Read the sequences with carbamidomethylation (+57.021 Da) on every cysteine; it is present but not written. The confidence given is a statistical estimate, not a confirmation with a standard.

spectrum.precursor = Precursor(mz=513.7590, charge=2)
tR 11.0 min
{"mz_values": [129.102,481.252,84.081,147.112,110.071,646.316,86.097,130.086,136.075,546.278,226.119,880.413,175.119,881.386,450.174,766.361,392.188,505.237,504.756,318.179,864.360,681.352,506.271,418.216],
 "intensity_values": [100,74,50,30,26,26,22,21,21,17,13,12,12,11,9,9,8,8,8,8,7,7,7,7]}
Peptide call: RFNQYGNK
Assignment confidence: firm, 99%
Alternative assignments: none
Mods: none; Chemical formula: C45H67N15O13; Explained intensity: 57%; Bond coverage: 5 of 7; Source protein: Pseudouridylate synthase 7 homolog (A0A7M7G4L4); Position in protein: 38-45; Species: Nasonia vitripennis; Residues the ladder does not order: R1-N3
Interpreted peaks:
imm. K-NH3: 84.081
y1-H2O: 129.102
y1-NH3: 130.086
imm. Y: 136.075
y1: 147.112
y3: 318.179
b3: 418.216
prec-H2O++: 504.756
prec-NH3++: 505.237
b4: 546.278
b6: 766.361
b7: 880.413

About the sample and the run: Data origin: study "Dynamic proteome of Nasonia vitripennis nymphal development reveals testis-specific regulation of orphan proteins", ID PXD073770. Sample: Nasonia vitripennis. Enzyme used for proteolysis: trypsin. What were the spectra measured on? Q Exactive HF.